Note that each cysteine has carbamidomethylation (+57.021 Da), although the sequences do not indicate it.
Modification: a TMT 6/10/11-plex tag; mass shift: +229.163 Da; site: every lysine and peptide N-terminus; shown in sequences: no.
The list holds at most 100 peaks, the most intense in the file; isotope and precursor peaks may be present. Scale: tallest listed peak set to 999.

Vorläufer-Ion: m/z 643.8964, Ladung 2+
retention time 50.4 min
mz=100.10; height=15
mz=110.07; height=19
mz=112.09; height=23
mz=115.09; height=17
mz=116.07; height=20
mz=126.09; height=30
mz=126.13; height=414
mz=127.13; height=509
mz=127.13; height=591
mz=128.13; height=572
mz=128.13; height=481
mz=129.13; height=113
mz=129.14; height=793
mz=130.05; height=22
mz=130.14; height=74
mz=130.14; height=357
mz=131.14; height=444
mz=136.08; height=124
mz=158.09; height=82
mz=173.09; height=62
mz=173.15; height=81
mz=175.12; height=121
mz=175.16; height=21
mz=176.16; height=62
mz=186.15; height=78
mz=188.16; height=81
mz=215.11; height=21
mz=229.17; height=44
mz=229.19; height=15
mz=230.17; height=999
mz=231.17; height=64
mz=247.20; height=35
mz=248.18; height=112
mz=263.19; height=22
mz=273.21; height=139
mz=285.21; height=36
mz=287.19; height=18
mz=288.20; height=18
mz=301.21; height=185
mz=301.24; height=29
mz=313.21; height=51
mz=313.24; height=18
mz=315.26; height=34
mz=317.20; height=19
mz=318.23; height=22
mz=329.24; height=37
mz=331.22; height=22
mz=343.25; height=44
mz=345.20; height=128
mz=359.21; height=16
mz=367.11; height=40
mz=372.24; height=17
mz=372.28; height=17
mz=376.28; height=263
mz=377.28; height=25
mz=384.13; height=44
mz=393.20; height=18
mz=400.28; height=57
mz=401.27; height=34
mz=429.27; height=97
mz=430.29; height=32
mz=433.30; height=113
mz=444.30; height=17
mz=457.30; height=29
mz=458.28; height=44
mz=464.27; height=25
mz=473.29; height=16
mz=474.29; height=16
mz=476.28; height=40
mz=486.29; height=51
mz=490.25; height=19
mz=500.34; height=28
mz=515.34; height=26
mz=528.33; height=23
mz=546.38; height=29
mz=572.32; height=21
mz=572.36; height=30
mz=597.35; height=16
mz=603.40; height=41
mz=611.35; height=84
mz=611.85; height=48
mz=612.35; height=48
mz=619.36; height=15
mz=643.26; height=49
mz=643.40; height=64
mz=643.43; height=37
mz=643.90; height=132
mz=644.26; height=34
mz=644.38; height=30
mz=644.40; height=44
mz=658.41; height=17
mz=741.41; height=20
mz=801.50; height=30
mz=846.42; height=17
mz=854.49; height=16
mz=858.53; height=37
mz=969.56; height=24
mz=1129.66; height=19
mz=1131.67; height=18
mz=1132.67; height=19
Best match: AQGPTGLGK (0.99)
Formula: C51[13C]8H101N13[15N]2O16
Calculated monoisotopic mass: 1285.7760 Da
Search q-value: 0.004
Taxon: Emiliania huxleyi
Neutral mass: 1285.778 Da
Peptide ends: one end was not made by the enzyme
Interpreted peaks:
- reporter, 126.13
- reporter, 127.13
- reporter, 127.13
- reporter, 128.13
- reporter, 128.13
- reporter, 129.13
- reporter, 129.14
- reporter, 130.14
- reporter, 130.14
- reporter, 131.14
- cleaved tag, 230.17
- cleaved tag+i, 231.17
- a_1, 273.21
- b_1, 301.21
- y_1, 376.28
- y_1+i, 377.28
- a_2, 401.27
- b_2, 429.27
- y_2, 433.30
- b_3, 486.29
- y_3, 546.38
- y_4, 603.40
- p(2+), 643.90
- p(2+)+i, 644.40
- b_6, 741.41
- y_6, 801.50
- b_7, 854.49
- y_7, 858.53
- y_8-NH3, 969.56

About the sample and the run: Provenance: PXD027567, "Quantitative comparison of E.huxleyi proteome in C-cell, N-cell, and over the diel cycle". The sample was obtained from Emiliania huxleyi. Digest: trypsin. The instrument was Q Exactive HF, and the fragmentation method was HCD.